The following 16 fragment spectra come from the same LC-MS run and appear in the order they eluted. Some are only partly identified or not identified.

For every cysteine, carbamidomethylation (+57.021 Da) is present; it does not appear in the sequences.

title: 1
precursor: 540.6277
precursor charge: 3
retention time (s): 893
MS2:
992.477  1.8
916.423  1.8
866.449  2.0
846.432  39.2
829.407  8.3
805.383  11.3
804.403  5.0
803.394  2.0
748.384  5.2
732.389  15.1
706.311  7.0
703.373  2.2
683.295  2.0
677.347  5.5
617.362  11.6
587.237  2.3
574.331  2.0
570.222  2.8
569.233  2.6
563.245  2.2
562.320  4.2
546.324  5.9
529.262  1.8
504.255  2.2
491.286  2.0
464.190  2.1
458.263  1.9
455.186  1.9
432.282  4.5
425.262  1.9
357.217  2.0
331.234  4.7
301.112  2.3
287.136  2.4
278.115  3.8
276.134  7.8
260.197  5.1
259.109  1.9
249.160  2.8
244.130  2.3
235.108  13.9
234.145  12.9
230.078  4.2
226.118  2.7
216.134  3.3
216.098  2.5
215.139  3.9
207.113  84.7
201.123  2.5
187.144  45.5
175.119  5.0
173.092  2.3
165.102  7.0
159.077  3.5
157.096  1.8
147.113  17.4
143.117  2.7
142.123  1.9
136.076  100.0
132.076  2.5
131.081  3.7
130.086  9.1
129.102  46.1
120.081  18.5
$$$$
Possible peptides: {"TIKDLGDKADAGTVSK isolated at M+1": "98%"}
Share of listed intensity explained: 26%; Backbone bonds with an ion: 8 of 15; Residues the ladder does not order: T1-I2, K3-D4, L5-K8, G12-V14
Assigned peaks:
147.113 y(1)
234.145 y(2)
491.286 y(5)
562.320 y(6)
677.347 y(7)
748.384 y(8)
215.139 b(2)
458.263 b(4)
129.102 y(1)-H2O
130.086 y(1)-NH3
216.134 y(2)-H2O
187.144 a(2)

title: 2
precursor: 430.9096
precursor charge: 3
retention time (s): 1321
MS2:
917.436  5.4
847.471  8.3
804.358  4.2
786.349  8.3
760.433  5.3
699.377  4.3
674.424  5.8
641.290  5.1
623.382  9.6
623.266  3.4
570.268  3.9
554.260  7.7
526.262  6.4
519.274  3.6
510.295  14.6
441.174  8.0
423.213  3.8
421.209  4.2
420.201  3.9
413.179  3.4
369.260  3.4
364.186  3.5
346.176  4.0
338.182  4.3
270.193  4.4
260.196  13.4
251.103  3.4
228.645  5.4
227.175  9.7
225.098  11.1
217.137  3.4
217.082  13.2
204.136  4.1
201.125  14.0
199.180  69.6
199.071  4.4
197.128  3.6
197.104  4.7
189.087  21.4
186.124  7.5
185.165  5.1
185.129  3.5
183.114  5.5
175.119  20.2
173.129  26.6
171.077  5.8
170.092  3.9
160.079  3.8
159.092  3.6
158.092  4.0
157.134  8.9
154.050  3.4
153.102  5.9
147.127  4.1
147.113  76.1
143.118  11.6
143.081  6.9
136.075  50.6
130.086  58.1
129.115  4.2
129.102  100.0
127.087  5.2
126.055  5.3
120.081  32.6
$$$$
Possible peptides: {"ILSESHISYIK isolated at M+1": "99%"}
Share of listed intensity explained: 69%; Backbone bonds with an ion: 7 of 10; Residues the ladder does not order: S3-E4, S8-Y9
Assigned peaks:
147.113 y(1)
260.196 y(2)
510.295 y(4)
623.382 y(5)
760.433 y(6)
847.471 y(7)
227.175 b(2)
129.102 y(1)-H2O
130.086 y(1)-NH3
199.180 a(2)
173.129 internal LS-CO
183.114 internal LS-H2O
189.087 internal SE-CO
197.104 internal SH-CO
199.071 internal SE-H2O
201.125 internal LS
217.082 internal SE
225.098 internal SH
251.103 internal SY
338.182 internal SHI
346.176 internal ISY-H2O
364.186 internal ISY
441.174 internal SESH
136.075 imm(Y)

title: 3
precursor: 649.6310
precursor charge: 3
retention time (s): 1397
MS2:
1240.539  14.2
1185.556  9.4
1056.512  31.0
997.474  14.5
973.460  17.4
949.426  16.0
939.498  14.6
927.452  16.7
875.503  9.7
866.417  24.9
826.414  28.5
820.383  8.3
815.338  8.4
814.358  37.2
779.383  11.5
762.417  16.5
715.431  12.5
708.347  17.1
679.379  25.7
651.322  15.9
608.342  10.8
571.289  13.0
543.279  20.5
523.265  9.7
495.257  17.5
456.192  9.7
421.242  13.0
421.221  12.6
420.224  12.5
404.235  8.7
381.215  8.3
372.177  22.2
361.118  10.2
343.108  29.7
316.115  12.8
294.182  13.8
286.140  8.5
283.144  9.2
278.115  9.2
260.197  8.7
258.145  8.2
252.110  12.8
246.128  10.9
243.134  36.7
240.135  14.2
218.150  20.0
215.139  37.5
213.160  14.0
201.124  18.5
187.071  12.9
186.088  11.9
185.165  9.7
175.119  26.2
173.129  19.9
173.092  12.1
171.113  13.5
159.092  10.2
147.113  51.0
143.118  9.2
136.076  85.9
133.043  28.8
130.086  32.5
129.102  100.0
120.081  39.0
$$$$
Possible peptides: {"KEDAVYGGEMSAHNYFK isolated at M+1": "99%"}
Share of listed intensity explained: 40%; Backbone bonds with an ion: 11 of 16; Residues the ladder does not order: K1-E2, D3-V5, N14-Y15
Assigned peaks:
147.113 y(1)
294.182 y(2)
571.289 y(4)
708.347 y(5)
779.383 y(6)
866.417 y(7)
1240.539 y(11)
258.145 b(2)
543.279 b(5)
820.383 b(8)
949.426 b(9)
129.102 y(1)-H2O
130.086 y(1)-NH3
240.135 b(2)-H2O
278.115 internal YGG
286.140 internal DAV
316.115 internal EDA
120.081 imm(F)
136.076 imm(Y)

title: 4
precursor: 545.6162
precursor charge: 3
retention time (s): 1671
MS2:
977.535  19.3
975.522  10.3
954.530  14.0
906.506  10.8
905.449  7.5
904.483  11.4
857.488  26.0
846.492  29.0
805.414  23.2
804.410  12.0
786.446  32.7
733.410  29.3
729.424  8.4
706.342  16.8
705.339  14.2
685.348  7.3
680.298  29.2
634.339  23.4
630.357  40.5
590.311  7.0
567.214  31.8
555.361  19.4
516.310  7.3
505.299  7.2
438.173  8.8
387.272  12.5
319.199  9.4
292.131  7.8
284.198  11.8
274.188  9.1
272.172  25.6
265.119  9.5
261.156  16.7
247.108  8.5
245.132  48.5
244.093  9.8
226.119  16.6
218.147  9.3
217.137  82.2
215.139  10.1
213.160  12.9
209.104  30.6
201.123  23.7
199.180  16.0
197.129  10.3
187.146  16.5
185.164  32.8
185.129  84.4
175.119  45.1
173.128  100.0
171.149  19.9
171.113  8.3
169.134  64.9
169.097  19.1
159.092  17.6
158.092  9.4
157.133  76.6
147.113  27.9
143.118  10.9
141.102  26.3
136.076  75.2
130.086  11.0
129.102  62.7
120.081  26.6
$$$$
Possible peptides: {"AHNDELPAGVNELVR isolated at M+1": "99%"}
Share of listed intensity explained: 21%; Backbone bonds with an ion: 12 of 14; Residues the ladder does not order: A1-H2, N3-D4
Assigned peaks:
175.119 y(1)
274.188 y(2)
387.272 y(3)
516.310 y(4)
630.357 y(5)
729.424 y(6)
786.446 y(7)
857.488 y(8)
954.530 y(9)
209.104 b(2)
438.173 b(4)
567.214 b(5)
680.298 b(6)
158.092 y(1)-NH3
226.119 internal PAG

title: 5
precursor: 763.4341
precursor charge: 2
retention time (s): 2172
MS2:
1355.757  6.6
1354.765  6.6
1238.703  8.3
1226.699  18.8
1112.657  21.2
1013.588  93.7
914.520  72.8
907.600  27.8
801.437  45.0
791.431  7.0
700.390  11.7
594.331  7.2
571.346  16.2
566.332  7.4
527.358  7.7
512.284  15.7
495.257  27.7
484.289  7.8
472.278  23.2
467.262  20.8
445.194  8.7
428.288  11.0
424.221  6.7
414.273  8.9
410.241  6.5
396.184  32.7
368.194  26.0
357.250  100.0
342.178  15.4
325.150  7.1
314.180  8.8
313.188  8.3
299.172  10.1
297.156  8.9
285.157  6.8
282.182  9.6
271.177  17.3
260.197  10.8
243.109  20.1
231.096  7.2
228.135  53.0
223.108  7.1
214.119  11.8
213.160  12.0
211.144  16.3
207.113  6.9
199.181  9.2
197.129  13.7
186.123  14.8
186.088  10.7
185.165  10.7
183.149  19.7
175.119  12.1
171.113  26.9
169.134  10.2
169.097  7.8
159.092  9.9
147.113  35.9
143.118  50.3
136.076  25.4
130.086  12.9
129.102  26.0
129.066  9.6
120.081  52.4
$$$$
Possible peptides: {"GLGANVVITEVDPIK isolated at M+1": "99%"}
Share of listed intensity explained: 74%; Backbone bonds with an ion: 13 of 14; Residues the ladder does not order: G1-L2
Assigned peaks:
147.113 y(1)
260.197 y(2)
357.250 y(3)
472.278 y(4)
571.346 y(5)
700.390 y(6)
801.437 y(7)
914.520 y(8)
1013.588 y(9)
1112.657 y(10)
1226.699 y(11)
1354.765 y(13)
171.113 b(2)
228.135 b(3)
299.172 b(4)
512.284 b(6)
129.102 y(1)-H2O
130.086 y(1)-NH3
396.184 b(5)-NH3
495.257 b(6)-NH3
594.331 b(7)-NH3
143.118 a(2)
271.177 a(4)
484.289 a(6)
129.066 internal GA
183.149 internal PI-CO
185.165 internal VI-CO
186.088 internal AN
186.123 internal NV-CO
211.144 internal PI
213.160 internal VI
214.119 internal NV
231.096 internal TE
243.109 internal GAN
285.157 internal ANV
313.188 internal NVV
342.178 internal GANV
445.194 internal TEVD
1355.757 y(13) M+1

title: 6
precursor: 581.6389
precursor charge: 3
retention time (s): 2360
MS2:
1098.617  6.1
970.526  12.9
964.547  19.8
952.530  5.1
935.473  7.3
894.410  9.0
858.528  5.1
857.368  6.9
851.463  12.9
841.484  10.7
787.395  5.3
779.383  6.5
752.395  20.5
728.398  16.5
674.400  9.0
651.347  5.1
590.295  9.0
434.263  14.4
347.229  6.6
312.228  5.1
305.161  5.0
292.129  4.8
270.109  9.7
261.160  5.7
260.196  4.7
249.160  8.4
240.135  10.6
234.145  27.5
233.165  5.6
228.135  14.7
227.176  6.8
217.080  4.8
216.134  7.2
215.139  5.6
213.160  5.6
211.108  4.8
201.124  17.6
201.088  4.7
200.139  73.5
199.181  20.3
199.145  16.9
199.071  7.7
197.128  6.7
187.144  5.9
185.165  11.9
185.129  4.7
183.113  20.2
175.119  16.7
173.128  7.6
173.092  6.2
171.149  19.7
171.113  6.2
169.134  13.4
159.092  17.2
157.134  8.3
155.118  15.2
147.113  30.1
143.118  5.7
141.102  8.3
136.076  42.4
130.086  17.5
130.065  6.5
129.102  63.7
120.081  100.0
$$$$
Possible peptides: {"NLDTAEKELFFSLSK isolated at M+1": "99%"}
Share of listed intensity explained: 45%; Backbone bonds with an ion: 9 of 14; Residues the ladder does not order: N1-L2, D3-E6
Assigned peaks:
147.113 y(1)
234.145 y(2)
347.229 y(3)
434.263 y(4)
728.398 y(6)
841.484 y(7)
970.526 y(8)
1098.617 y(9)
228.135 b(2)
129.102 y(1)-H2O
130.086 y(1)-NH3
216.134 y(2)-H2O
211.108 b(2)-NH3
200.139 a(2)
120.081 imm(F)

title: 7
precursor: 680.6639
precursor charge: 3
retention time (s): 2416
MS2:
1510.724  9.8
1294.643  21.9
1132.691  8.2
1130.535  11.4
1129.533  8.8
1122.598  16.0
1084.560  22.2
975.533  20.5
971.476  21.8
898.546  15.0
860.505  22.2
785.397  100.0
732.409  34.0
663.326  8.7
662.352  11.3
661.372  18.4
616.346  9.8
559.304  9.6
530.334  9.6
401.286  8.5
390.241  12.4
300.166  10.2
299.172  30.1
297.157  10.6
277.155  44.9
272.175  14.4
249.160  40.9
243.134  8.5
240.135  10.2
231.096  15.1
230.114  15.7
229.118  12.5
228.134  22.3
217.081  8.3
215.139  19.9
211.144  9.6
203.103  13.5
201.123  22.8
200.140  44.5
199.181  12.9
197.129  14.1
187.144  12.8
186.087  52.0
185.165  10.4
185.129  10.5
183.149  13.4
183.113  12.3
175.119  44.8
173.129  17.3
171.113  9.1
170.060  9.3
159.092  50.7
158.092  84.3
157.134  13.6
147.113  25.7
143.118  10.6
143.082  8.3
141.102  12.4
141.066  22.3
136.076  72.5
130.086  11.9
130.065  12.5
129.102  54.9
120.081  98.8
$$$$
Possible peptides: {"NALTEAEGDYDKAMEIIR isolated at M+1": "99%"}
Share of listed intensity explained: 28%; Backbone bonds with an ion: 10 of 17; Residues the ladder does not order: N1-A2, T4-E5, A6-Y10
Assigned peaks:
175.119 y(1)
401.286 y(3)
530.334 y(4)
661.372 y(5)
732.409 y(6)
860.505 y(7)
975.533 y(8)
1510.724 y(13)
186.087 b(2)
299.172 b(3)
158.092 a(2)
136.076 imm(Y)

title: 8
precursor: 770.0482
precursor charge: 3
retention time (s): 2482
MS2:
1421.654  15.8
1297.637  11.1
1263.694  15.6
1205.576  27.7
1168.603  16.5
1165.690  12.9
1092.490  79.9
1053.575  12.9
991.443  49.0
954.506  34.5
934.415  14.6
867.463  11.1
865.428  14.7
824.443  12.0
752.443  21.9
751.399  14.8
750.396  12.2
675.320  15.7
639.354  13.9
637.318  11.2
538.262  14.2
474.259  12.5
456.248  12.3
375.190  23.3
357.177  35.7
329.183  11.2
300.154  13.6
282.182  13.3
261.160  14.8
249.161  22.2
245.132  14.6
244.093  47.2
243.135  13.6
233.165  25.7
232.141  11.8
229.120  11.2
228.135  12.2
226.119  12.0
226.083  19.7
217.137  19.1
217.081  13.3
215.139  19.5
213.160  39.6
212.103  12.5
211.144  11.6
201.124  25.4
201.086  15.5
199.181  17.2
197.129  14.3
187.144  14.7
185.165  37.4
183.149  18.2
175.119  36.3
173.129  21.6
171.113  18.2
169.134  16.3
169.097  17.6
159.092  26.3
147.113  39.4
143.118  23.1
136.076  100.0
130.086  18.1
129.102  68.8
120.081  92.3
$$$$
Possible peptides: {"SSSIVLVAESEITGGAMHYAER isolated at M+1": "45%", "SSSIVLVAESELTGGAMHYAER isolated at M+1": "45%"}
The I/L forms fit the peaks equally well.
Assigned peaks, assuming the first:
175.119 y(1)
538.262 y(4)
675.320 y(5)
934.415 y(8)
991.443 y(9)
1092.490 y(10)
1205.576 y(11)
1421.654 y(13)
375.190 b(4)
474.259 b(5)
244.093 b(3)-H2O
357.177 b(4)-H2O
456.248 b(5)-H2O
300.154 internal VAE
329.183 internal ITGG
136.076 imm(Y)

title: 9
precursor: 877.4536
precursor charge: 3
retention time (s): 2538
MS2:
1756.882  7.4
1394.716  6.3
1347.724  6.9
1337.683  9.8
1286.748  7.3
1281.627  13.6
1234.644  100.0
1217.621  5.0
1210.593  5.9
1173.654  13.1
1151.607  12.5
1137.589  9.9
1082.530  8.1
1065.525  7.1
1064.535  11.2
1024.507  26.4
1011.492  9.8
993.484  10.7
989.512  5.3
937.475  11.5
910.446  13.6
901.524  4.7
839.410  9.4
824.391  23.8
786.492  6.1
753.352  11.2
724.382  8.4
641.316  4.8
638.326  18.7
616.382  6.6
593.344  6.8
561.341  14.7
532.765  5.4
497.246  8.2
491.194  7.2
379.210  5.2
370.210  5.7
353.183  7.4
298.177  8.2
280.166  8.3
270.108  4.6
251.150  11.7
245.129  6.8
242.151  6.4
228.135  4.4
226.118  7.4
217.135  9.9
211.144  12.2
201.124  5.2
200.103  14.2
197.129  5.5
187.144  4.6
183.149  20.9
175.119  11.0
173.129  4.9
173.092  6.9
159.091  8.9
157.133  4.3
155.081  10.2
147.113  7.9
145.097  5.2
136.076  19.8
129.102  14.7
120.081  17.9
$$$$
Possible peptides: {"LHQTLMDATAQALPLSIADQFSTR isolated at M+2": "99%"}
Share of listed intensity explained: 67%; Backbone bonds with an ion: 18 of 23; Residues the ladder does not order: L1-H2, T4-L5, Q20-T23
Assigned peaks:
175.119 y(1)
638.326 y(5)
753.352 y(6)
824.391 y(7)
937.475 y(8)
1024.507 y(9)
1137.589 y(10)
1234.644 y(11)
1347.724 y(12)
251.150 b(2)
379.210 b(3)
593.344 b(5)
724.382 b(6)
839.410 b(7)
910.446 b(8)
1011.492 b(9)
1082.530 b(10)
1210.593 b(11)
1281.627 b(12)
641.316 b(12)^2
1394.716 b(13)
1217.621 y(11)-NH3
993.484 b(9)-H2O
497.246 b(9)-H2O^2
532.765 b(10)-H2O^2
145.097 internal AT-CO
155.081 internal AT-H2O
173.092 internal AT
173.129 internal LS-CO
183.149 internal LP-CO
200.103 internal AQ
201.124 internal LS
211.144 internal LP
280.166 internal PLS-H2O
298.177 internal PLS
120.081 imm(F)

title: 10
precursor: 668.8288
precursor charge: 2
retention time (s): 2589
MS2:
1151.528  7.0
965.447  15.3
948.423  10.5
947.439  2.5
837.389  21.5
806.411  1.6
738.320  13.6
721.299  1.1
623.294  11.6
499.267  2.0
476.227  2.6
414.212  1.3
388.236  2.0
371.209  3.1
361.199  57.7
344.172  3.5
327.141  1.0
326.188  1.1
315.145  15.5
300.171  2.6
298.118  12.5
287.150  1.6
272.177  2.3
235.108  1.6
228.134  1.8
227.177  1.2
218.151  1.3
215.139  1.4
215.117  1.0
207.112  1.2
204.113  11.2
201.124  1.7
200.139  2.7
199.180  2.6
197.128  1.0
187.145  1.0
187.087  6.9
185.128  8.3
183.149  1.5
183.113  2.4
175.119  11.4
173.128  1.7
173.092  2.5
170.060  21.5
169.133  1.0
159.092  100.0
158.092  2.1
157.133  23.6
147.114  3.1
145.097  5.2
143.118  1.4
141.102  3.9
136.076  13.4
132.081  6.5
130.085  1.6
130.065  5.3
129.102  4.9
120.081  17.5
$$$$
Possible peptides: {"ALWQVDFDWR isolated at M+1": "99%"}
Share of listed intensity explained: 73%; Backbone bonds with an ion: 8 of 9; Residues the ladder does not order: A1-L2
Assigned peaks:
175.119 y(1)
361.199 y(2)
476.227 y(3)
623.294 y(4)
738.320 y(5)
837.389 y(6)
965.447 y(7)
1151.528 y(8)
185.128 b(2)
371.209 b(3)
499.267 b(4)
158.092 y(1)-NH3
344.172 y(2)-NH3
721.299 y(5)-NH3
947.439 y(7)-H2O
948.423 y(7)-NH3
157.133 a(2)
200.139 internal QV-CO
228.134 internal QV
272.177 internal LW-CO
287.150 internal WQ-CO
300.171 internal LW
315.145 internal WQ
414.212 internal WQV
120.081 imm(F)
159.092 imm(W)

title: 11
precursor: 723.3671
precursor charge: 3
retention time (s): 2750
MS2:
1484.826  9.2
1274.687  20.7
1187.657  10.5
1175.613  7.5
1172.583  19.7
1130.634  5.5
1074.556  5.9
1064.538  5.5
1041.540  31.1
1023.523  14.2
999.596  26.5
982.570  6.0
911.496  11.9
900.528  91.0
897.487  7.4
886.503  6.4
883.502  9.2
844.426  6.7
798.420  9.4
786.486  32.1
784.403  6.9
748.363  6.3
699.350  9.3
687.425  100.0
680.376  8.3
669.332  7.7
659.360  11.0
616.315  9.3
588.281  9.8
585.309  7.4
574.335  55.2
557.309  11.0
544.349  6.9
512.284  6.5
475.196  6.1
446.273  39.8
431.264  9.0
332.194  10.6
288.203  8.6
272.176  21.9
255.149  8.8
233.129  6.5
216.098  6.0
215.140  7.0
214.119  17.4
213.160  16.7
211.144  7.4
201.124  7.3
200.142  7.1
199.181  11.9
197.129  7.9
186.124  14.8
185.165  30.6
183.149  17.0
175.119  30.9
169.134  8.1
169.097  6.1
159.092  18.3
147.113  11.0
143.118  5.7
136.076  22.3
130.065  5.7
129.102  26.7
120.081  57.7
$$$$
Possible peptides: {"QSAFVTNLMTGMDQVIVGQK isolated at M+1": "90%"}
Share of listed intensity explained: 16%; Backbone bonds with an ion: 9 of 19; Residues the ladder does not order: Q1-S2, A3-N7, L8-M9, G11-M12, D13-V15, G18-Q19
Assigned peaks:
147.113 y(1)
332.194 y(3)
431.264 y(4)
544.349 y(5)
886.503 y(8)
1074.556 y(10)
1175.613 y(11)
216.098 b(2)
748.363 b(7)
129.102 y(1)-H2O
616.315 b(6)-H2O
844.426 b(8)-NH3
120.081 imm(F)

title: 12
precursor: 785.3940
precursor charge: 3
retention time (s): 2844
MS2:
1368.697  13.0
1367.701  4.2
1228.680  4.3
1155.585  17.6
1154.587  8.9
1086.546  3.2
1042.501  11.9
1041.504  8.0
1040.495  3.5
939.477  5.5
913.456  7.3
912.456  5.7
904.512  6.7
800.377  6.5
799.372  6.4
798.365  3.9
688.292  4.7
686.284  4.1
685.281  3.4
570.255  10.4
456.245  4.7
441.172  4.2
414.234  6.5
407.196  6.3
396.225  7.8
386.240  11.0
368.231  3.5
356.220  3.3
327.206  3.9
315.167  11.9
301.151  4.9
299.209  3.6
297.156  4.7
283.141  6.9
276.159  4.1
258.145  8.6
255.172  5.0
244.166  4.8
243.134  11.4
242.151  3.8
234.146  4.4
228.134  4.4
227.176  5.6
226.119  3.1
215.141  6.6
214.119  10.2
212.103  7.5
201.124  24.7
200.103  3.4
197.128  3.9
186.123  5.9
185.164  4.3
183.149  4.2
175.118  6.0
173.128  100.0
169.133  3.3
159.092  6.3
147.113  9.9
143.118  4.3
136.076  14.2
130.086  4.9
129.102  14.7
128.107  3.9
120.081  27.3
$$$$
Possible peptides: {"VSGTPNNDILQQFSDTFAAISK isolated at M+1": "60%", "something else": "40%"}
Assigned peaks:
147.113 y(1)
234.146 y(2)
939.477 y(9)
1086.546 y(10)
129.102 y(1)-H2O
130.086 y(1)-NH3
201.124 y(4)-NH3^2
226.119 b(3)-H2O
120.081 imm(F)

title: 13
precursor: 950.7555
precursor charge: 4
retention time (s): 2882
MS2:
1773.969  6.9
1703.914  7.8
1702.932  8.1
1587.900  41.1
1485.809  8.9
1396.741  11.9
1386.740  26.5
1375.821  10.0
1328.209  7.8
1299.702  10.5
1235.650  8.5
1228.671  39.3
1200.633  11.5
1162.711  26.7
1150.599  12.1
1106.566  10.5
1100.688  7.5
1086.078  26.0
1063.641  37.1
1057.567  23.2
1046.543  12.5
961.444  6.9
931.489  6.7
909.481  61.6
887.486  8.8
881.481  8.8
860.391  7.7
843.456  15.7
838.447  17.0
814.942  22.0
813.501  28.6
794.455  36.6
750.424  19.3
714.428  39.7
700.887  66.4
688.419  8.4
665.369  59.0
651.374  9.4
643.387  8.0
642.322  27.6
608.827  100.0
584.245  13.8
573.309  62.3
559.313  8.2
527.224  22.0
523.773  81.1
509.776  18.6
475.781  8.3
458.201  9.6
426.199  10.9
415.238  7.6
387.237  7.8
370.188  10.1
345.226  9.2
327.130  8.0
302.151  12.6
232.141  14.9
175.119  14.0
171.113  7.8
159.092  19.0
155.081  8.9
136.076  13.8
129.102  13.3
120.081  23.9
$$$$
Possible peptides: {"ARDDALPVAHVALAVEGPGWADPDNVVLHVANAIIGR isolated at M+1": "99%"}
Share of listed intensity explained: 79%; Backbone bonds with an ion: 26 of 36; Residues the ladder does not order: A1-D4, A5-L6, P18-W20, P23-D24, N25-V26, N32-I34
Assigned peaks:
175.119 y(1)
232.141 y(2)
345.226 y(3)
643.387 y(6)
714.428 y(7)
813.501 y(8)
475.781 y(9)^2
1063.641 y(10)
1162.711 y(11)
1375.821 y(13)
688.419 y(13)^2
1587.900 y(15)
794.455 y(15)^2
1702.932 y(16)
1773.969 y(17)
887.486 y(17)^2
1057.567 y(20)^2
1086.078 y(21)^2
1150.599 y(22)^2
1235.650 y(24)^2
458.201 b(4)
642.322 b(6)
370.188 b(7)^2
838.447 b(8)
909.481 b(9)
1046.543 b(10)
523.773 b(10)^2
573.309 b(11)^2
608.827 b(12)^2
665.369 b(13)^2
700.887 b(14)^2
750.424 b(15)^2
814.942 b(16)^2
843.456 b(17)^2
1106.566 b(22)^2
881.481 a(9)
155.081 internal GP
171.113 internal VA
327.130 internal PDN
426.199 internal PDNV
527.224 internal PGWAD
159.092 imm(W)

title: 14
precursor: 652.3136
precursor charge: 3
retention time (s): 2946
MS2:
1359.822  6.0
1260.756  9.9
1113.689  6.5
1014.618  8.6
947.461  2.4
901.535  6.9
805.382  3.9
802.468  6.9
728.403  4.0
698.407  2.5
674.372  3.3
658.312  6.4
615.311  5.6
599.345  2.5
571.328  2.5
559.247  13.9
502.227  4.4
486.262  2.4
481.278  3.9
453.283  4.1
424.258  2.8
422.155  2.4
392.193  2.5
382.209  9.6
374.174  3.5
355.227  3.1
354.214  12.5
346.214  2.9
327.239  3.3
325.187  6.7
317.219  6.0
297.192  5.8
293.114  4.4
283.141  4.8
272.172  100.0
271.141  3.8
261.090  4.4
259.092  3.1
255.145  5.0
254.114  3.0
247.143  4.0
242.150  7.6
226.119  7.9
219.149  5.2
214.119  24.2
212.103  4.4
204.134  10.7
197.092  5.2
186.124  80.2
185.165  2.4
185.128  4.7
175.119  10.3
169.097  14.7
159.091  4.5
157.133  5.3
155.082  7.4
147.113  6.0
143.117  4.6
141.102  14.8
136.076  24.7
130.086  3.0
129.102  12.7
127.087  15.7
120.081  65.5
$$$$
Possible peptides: {"LAGIMEIYEEFVGDDPR isolated at M+1": "99%"}
Share of listed intensity explained: 45%; Backbone bonds with an ion: 10 of 16; Residues the ladder does not order: L1-A2, I4-E6, Y8-E10
Assigned peaks:
175.119 y(1)
272.172 y(2)
502.227 y(4)
559.247 y(5)
658.312 y(6)
805.382 y(7)
185.128 b(2)
242.150 b(3)
615.311 b(6)
728.403 b(7)
255.145 y(2)-NH3
157.133 a(2)
219.149 internal FV-CO
247.143 internal FV
259.092 internal EE
261.090 internal ME
293.114 internal YE
374.174 internal IME
422.155 internal YEE
120.081 imm(F)
136.076 imm(Y)

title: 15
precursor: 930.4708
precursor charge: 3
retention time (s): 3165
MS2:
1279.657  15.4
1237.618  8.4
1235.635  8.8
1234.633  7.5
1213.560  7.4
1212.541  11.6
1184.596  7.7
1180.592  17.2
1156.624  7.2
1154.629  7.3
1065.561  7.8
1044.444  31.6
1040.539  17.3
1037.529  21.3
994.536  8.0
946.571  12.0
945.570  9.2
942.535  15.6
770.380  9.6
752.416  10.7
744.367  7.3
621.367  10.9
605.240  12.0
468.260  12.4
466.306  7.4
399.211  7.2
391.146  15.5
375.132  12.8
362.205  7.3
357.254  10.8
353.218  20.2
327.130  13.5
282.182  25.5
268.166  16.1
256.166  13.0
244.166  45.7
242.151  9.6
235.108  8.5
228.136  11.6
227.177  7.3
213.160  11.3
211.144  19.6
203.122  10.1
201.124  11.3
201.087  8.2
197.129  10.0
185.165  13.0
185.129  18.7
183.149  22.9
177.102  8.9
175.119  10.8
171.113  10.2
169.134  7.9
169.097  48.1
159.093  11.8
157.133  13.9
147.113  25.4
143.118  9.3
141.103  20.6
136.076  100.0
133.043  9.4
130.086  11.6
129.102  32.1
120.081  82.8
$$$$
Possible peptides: {"MVCVDPNDIPAIAIVDAELMYTLPK isolated at M+1": "99%"}
Share of listed intensity explained: 46%; Backbone bonds with an ion: 13 of 24; Residues the ladder does not order: M1-C3, V4-D5, P6-I9, P10-A11, I12-I14, E18-L19, Y21-T22
Assigned peaks:
147.113 y(1)
244.166 y(2)
357.254 y(3)
621.367 y(5)
752.416 y(6)
994.536 y(8)
1065.561 y(9)
1180.592 y(10)
1279.657 y(11)
391.146 b(3)
605.240 b(5)
1044.444 b(9)
1212.541 b(11)
129.102 y(1)-H2O
130.086 y(1)-NH3
203.122 a(2)
256.166 internal AIA
282.182 internal IPA
327.130 internal DPN
353.218 internal PAIA
375.132 internal CVD
466.306 internal PAIAI
133.043 imm(C(cam))
136.076 imm(Y)

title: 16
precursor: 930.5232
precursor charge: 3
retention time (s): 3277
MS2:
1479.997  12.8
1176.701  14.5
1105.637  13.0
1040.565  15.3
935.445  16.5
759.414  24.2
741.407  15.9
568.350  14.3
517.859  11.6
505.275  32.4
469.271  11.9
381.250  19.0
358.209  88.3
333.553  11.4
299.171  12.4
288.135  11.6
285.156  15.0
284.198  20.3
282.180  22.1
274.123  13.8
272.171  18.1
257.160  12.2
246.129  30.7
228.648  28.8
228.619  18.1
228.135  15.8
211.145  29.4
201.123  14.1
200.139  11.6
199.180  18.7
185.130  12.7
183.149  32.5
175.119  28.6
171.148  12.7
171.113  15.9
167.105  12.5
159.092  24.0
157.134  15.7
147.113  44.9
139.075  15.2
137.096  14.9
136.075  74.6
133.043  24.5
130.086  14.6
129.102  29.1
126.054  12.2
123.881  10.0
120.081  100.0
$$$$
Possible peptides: {"CLGTTLIPLAVLCTVANILLFFPGGK isolated at M+1": "80%", "something else": "20%"}
Assigned peaks:
147.113 y(1)
358.209 y(4)
505.275 y(5)
1105.637 y(10)
1176.701 y(11)
274.123 b(2)
759.414 b(7)
1040.565 b(10)
129.102 y(1)-H2O
130.086 y(1)-NH3
741.407 b(7)-H2O
133.043 a(1)
246.129 a(2)
282.180 internal PLA
284.198 internal LAV
285.156 internal VAN
299.171 internal ANI
381.250 internal PLAV
120.081 imm(F)

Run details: Proteins were subjected to digestion with trypsin. MS instrument: Q Exactive HF | fragmentation: HCD.